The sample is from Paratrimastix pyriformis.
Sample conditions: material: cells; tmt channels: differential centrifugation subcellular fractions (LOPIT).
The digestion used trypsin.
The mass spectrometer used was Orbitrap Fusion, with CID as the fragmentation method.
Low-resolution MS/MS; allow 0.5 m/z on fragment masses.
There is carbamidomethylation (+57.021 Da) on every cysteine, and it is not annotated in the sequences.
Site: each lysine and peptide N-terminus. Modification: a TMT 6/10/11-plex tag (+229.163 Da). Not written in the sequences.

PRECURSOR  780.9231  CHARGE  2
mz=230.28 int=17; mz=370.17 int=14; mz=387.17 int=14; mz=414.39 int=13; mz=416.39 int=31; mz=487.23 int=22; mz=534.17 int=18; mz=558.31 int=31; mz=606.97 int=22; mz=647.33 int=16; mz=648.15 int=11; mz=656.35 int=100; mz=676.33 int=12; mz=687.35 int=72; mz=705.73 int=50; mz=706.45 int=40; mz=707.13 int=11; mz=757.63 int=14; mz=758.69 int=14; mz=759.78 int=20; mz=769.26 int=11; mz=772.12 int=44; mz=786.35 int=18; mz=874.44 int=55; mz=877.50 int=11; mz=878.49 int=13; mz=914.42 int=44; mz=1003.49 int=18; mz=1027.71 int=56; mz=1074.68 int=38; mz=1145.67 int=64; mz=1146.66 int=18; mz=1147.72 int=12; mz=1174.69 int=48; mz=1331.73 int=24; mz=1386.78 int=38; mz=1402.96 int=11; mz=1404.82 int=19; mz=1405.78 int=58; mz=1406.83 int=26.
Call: WAAEVQIFPDR
Reliability: 0.99
Other possibilities: none close
PTMs: only the fixed ones; Theoretical neutral mass: 1559.8299 Da; Precursor mass error: +1.1 ppm; Explained intensity: 56%; Cleavages seen: 9 of 10; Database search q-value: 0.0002; Source protein: DNA-directed RNA polymerase III subunit (PAPYR_1994, A0ABQ8UQJ8); Location: 28-38; Species: Paratrimastix pyriformis; Observed mass: 1559.832 Da; Order not fixed by the main ion series: P9-D10
Peak labels:
mz=230.28 int=17 <?>; mz=370.17 int=14 <y3-NH3>; mz=387.17 int=14 <y3>; mz=414.39 int=13 <?>; mz=416.39 int=31 <b1>; mz=487.23 int=22 <b2>; mz=534.17 int=18 <y4>; mz=558.31 int=31 <b3>; mz=606.97 int=22 <?>; mz=647.33 int=16 <y5>; mz=648.15 int=11 <?>; mz=656.35 int=100 <?>; mz=676.33 int=12 <?>; mz=687.35 int=72 <b4>; mz=705.73 int=50 <?>; mz=706.45 int=40 <?>; mz=707.13 int=11 <?>; mz=757.63 int=14 <?>; mz=758.69 int=14 <?>; mz=759.78 int=20 <?>; mz=769.26 int=11 <?>; mz=772.12 int=44 <prec-H2O²⁺>; mz=786.35 int=18 <b5>; mz=874.44 int=55 <y7>; mz=877.50 int=11 <?>; mz=878.49 int=13 <?>; mz=914.42 int=44 <b6>; mz=1003.49 int=18 <y8>; mz=1027.71 int=56 <b7>; mz=1074.68 int=38 <y9>; mz=1145.67 int=64 <y10>; mz=1146.66 int=18 <y10 M+1>; mz=1147.72 int=12 <?>; mz=1174.69 int=48 <b8>; mz=1331.73 int=24 <?>; mz=1386.78 int=38 <b10>; mz=1402.96 int=11 <?>; mz=1404.82 int=19 <?>; mz=1405.78 int=58 <?>; mz=1406.83 int=26 <?>.